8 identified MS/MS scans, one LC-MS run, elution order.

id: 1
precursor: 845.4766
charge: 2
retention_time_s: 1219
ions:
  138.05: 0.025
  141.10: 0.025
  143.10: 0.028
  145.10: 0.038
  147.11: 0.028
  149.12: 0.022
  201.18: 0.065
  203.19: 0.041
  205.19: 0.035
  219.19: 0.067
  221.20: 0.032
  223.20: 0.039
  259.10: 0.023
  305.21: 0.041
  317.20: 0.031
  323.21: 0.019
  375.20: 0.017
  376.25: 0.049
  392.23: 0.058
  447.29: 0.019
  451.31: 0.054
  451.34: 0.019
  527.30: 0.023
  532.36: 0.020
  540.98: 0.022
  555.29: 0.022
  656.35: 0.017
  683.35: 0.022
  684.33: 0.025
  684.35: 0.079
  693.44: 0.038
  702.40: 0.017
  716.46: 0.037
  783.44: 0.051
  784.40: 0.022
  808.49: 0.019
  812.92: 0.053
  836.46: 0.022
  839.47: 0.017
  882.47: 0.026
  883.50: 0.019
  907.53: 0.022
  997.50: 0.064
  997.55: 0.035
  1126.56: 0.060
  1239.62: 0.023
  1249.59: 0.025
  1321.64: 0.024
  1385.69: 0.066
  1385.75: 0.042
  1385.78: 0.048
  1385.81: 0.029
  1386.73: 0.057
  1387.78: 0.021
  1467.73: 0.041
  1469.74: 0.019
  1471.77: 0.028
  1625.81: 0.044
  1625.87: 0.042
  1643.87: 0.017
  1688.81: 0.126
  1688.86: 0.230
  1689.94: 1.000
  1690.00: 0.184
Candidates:
1) [iTRAQ8plex]-SYEVVDEIK[iTRAQ8plex] [strong]
Modified residues: an iTRAQ 8-plex tag on the N-terminus and an iTRAQ 8-plex tag on K9; Molecular formula: C62[13C]14H124N16[15N]2O24; Stretches of unproven order: none
Fragment matches:
* 305.21 = whole tag
* 392.23 = b1
* 451.31 = y1
* 527.30 = a2
* 555.29 = b2
* 656.35 = a3
* 684.35 = b3
* 693.44 = y3
* 808.49 = y4
* 836.46 = prec-H2O^2+
* 882.47 = b5
* 907.53 = y5
* 997.50 = b6
* 1126.56 = b7
* 1239.62 = b8
* 1689.94 = prec

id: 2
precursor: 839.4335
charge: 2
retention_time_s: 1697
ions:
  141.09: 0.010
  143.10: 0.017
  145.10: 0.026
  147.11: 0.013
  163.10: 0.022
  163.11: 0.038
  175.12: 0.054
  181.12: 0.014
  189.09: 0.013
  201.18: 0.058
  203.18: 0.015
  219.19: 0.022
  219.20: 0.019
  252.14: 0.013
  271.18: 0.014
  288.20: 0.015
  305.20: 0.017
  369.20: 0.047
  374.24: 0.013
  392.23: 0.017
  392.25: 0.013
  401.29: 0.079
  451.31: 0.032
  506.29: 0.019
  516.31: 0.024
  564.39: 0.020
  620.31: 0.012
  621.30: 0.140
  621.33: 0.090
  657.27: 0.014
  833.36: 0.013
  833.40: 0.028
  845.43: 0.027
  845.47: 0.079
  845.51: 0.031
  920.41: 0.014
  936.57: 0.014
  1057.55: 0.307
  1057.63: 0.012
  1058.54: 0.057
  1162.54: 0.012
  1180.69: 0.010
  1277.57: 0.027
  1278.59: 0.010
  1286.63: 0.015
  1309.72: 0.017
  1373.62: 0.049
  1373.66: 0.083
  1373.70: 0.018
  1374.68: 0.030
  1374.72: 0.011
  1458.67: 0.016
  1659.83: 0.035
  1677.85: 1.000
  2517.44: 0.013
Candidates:
1) [iTRAQ8plex]-SDNQNGNNELLR [strong]
Modified residues: an iTRAQ 8-plex tag on the N-terminus; Molecular formula: C60[13C]7H112N23[15N]O26; Stretches of unproven order: D2-N3, Q4-E9
Fragment matches:
* 175.12 = y1
* 271.18 = y2-NH3
* 288.20 = y2
* 392.25 = b1
* 401.29 = y3
* 621.33 = b3
* 1057.55 = y9
* 1277.57 = b9
* 1286.63 = y11
* 1373.62 = b10-NH3
* 1677.85 = prec

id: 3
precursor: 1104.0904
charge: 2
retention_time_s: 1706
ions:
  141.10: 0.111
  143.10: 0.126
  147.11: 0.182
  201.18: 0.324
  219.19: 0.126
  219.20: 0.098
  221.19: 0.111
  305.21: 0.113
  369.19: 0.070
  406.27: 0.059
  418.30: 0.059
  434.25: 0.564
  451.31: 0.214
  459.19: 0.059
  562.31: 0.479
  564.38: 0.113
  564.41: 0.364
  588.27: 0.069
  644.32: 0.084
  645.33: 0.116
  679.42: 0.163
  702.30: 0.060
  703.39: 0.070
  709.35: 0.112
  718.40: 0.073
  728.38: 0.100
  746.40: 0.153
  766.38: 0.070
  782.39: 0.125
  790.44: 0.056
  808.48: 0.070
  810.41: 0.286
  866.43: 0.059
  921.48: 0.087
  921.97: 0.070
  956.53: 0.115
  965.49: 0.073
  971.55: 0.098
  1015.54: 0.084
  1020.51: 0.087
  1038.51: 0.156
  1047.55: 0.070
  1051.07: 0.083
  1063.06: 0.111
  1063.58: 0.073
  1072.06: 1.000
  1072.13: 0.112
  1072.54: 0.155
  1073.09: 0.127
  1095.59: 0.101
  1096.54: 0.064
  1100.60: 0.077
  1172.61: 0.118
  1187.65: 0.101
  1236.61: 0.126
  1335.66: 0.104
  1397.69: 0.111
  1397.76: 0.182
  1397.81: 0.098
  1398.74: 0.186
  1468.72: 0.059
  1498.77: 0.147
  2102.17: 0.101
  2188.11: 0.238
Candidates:
1) [iTRAQ8plex]-EQM[Oxidation]TPLSEYEDK[iTRAQ8plex]L [very strong]
Modified residues: an iTRAQ 8-plex tag on the N-terminus, oxidation on M3 and an iTRAQ 8-plex tag on K12; Molecular formula: C82[13C]14H155N21[15N]2O33S; Stretches of unproven order: P5-E8
Fragment matches:
* 305.21 = whole tag
* 406.27 = a1
* 434.25 = b1
* 562.31 = b2
* 564.41 = y2
* 679.42 = y3
* 709.35 = b3
* 746.40 = b4-CH4SO
* 808.48 = y4
* 810.41 = b4
* 956.53 = b6-CH4SO
* 971.55 = y5
* 1038.51 = b12^2+
* 1172.61 = b8-CH4SO
* 1236.61 = b8
* 1397.76 = y9
* 1498.77 = y10

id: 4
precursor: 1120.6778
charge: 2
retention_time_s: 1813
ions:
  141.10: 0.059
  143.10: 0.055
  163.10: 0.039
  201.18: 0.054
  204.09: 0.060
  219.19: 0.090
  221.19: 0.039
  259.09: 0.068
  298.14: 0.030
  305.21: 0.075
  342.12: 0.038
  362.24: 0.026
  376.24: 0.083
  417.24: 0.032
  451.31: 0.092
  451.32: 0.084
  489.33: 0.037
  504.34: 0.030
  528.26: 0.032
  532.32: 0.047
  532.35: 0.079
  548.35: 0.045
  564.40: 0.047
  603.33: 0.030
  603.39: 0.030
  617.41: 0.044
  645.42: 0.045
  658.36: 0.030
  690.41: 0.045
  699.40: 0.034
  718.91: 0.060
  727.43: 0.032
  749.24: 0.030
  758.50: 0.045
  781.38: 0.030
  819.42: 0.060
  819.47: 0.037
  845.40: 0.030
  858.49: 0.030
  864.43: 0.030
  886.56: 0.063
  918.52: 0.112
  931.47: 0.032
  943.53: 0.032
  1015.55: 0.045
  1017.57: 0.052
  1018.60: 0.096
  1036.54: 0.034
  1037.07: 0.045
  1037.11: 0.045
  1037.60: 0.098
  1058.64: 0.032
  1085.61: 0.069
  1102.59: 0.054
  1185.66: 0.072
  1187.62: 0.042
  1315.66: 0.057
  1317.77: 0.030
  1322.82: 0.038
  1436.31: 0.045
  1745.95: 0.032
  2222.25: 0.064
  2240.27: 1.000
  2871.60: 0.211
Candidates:
1) [iTRAQ8plex]-ALNSEVVSVNPVYLK[iTRAQ8plex] [strong]
Modified residues: an iTRAQ 8-plex tag on the N-terminus and an iTRAQ 8-plex tag on K15; Molecular formula: C88[13C]14H170N24[15N]2O29; Stretches of unproven order: S8-Y13
Fragment matches:
* 376.24 = b1
* 451.32 = y1
* 489.33 = b2
* 564.40 = y2
* 603.39 = b3
* 690.41 = b4
* 819.47 = b5
* 918.52 = b6
* 1017.57 = b7
* 1185.66 = b9-H2O
* 1322.82 = y9

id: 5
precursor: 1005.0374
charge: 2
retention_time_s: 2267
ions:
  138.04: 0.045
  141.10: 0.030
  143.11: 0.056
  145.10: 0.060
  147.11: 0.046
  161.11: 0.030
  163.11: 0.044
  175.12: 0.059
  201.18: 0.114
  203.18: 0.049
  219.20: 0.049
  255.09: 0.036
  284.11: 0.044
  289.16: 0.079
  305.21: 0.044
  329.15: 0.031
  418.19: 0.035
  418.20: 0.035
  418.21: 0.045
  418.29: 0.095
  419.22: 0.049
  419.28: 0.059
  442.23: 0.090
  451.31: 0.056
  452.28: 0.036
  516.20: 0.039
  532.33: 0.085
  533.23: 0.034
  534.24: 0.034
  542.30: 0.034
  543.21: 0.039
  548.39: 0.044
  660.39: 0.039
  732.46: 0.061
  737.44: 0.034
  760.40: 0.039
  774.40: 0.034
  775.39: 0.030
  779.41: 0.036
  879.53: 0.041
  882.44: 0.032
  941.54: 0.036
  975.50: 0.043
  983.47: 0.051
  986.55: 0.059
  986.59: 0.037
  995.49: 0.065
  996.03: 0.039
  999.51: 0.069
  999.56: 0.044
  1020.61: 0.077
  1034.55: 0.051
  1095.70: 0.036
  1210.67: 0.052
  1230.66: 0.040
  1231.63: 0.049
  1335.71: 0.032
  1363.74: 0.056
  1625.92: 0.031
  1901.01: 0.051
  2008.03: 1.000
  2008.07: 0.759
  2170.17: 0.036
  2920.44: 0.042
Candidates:
1) [iTRAQ8plex]-LNC[Carbamidomethyl]SPVGAFIIDENR [strong]
Modified residues: an iTRAQ 8-plex tag on the N-terminus and carbamidomethylation on C3; Molecular formula: C80[13C]7H141N24[15N]O27S; Stretches of unproven order: C3-S4, P5-V6, G7-I10
Fragment matches:
* 175.12 = y1
* 289.16 = y2
* 305.21 = whole tag
* 418.20 = y3
* 418.29 = b1
* 516.20 = y4-NH3
* 532.33 = b2
* 533.23 = y4
* 779.41 = b4
* 996.03 = prec-H2O^2+
* 1034.55 = y9
* 1230.66 = y11
* 1363.74 = b10

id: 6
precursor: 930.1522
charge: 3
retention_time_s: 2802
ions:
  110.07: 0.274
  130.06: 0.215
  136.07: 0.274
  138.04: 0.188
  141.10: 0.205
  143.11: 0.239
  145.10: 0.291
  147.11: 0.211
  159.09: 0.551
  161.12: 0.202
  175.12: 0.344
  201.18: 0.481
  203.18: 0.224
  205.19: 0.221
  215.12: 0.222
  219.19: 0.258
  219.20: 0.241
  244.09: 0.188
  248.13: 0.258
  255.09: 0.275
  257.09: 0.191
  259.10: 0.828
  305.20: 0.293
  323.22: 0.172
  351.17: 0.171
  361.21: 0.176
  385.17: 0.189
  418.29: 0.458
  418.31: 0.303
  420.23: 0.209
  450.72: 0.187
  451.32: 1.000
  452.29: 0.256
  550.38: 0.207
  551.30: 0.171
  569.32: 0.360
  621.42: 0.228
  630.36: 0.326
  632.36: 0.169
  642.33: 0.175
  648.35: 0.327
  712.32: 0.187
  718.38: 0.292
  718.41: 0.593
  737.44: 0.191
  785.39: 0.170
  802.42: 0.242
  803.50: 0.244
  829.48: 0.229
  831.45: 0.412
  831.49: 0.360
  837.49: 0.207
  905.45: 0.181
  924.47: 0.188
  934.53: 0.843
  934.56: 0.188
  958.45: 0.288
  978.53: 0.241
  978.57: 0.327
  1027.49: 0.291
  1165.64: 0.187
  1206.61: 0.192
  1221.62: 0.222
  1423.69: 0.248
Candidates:
1) [iTRAQ8plex]-LGENIFWGSGSDWTPTDAVK[iTRAQ8plex] [strong]
Modified residues: an iTRAQ 8-plex tag on the N-terminus and an iTRAQ 8-plex tag on K20; Molecular formula: C113[13C]14H190N30[15N]2O38; Stretches of unproven order: L1-N4, W7-T14, T16-D17
Fragment matches:
* 159.09 = immonium W
* 385.17 = PTDA internal
* 451.32 = y1
* 550.38 = y2
* 621.42 = y3
* 718.41 = b4
* 803.50 = a5
* 831.49 = b5
* 837.49 = y5
* 924.47 = prec-NH3^3+
* 934.56 = y6
* 978.57 = b6

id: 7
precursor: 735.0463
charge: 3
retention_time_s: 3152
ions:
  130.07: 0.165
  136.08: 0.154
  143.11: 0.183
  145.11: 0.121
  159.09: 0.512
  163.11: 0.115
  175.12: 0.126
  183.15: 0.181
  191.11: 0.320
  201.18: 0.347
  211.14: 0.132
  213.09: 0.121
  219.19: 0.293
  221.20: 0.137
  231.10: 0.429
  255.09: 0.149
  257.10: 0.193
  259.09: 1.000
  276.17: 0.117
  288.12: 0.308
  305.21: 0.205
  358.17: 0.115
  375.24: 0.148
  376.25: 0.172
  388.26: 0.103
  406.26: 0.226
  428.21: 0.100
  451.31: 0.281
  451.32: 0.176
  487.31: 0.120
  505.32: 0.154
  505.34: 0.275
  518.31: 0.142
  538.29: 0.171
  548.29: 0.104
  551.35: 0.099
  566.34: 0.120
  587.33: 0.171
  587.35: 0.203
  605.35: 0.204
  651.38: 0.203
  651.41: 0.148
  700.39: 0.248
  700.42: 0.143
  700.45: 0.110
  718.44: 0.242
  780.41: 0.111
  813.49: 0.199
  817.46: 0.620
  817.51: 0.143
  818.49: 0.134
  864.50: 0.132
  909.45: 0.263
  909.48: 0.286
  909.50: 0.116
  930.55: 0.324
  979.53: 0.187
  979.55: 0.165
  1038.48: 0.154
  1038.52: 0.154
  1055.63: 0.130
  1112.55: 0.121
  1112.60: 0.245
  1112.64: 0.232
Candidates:
1) [iTRAQ8plex]-AAASLFNWEEEIYVTR [very strong]
Modified residues: an iTRAQ 8-plex tag on the N-terminus; Molecular formula: C94[13C]7H151N24[15N]O30; Stretches of unproven order: F6-N7
Fragment matches:
* 136.08 = immonium Y
* 159.09 = immonium W
* 175.12 = y1
* 276.17 = y2
* 375.24 = y3
* 376.25 = b1
* 518.31 = b3
* 538.29 = y4
* 587.35 = b4-H2O
* 605.35 = b4
* 651.38 = y5
* 700.42 = b5-H2O
* 718.44 = b5
* 780.41 = y6
* 909.48 = y7
* 979.55 = b7
* 1038.52 = y8

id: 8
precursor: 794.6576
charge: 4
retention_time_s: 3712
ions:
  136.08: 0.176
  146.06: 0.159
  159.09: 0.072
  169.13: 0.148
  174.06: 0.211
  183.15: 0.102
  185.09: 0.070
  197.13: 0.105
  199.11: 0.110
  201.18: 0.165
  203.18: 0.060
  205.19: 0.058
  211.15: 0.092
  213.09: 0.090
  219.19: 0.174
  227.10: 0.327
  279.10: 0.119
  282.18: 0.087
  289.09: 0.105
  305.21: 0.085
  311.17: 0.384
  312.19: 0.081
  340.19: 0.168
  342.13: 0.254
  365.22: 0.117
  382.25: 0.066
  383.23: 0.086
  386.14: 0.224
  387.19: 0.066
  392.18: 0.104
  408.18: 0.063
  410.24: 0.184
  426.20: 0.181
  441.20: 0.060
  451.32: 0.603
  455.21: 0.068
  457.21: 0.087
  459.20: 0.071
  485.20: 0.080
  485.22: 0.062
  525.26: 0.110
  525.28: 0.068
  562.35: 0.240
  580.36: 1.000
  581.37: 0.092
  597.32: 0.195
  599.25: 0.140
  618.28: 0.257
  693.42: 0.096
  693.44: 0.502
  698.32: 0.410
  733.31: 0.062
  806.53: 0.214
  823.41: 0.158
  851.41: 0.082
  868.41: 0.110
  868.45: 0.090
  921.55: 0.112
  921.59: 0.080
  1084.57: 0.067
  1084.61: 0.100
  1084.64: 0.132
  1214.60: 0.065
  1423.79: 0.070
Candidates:
1) [Acetyl]-MDPVNVWGNTPLATVDPEIYDLIEK[iTRAQ8plex] [very strong]
Modified residues: acetylation on the N-terminus and an iTRAQ 8-plex tag on K25; Molecular formula: C137[13C]7H223N32[15N]O45S; Stretches of unproven order: W7-D16, P17-I19
Fragment matches:
* 136.08 = immonium Y
* 146.06 = a1
* 159.09 = immonium W
* 174.06 = b1
* 183.15 = PL-CO internal
* 185.09 = DP-CO internal
* 199.11 = TP internal
* 211.15 = PL internal
* 213.09 = DP internal
* 227.10 = PE internal
* 279.10 = YD internal
* 289.09 = b2
* 312.19 = TPL internal
* 386.14 = b3
* 392.18 = IYD internal
* 410.24 = PVNV internal
* 441.20 = VDPE internal
* 451.32 = y1
* 457.21 = a4
* 459.20 = WGNT internal
* 485.20 = b4
* 562.35 = y2-H2O
* 580.36 = y2
* 597.32 = PLATVD internal
* 599.25 = b5
* 618.28 = PEIYD internal
* 693.44 = y3
* 698.32 = b6
* 806.53 = y4
* 921.55 = y5
* 1084.61 = y6
* 1423.79 = y9

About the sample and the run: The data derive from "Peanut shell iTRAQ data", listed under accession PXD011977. Organism of origin: Arachis hypogaea. The sample: run type: fraction series; material: shell; extract: high-pH reversed-phase peptide fraction; itraq channels: mixed treatment conditions. Cleavage enzyme: trypsin. Spectrometer: TripleTOF 5600.